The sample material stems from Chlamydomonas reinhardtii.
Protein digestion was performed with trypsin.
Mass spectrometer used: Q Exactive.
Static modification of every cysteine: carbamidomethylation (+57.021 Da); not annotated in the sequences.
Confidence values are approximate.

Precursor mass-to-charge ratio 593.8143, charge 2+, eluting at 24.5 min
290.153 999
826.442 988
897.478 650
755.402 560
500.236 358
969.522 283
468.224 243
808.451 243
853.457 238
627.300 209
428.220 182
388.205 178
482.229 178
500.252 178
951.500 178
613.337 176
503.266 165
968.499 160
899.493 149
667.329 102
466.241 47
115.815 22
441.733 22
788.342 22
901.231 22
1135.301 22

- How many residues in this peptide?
  Number of residues: 12.

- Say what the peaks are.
  y4	500.252
y5	613.337
y7	755.402
y8	826.442
y9	897.478
y10	968.499
b3	290.153
b6	503.266
y4-H2O	482.229
y6-NH3	667.329
y10-NH3	951.500

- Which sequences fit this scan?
  AFAAAAALDTHK [0.99]

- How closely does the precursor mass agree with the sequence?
  -0.1 ppm, based on a calculated m/z of 593.8144.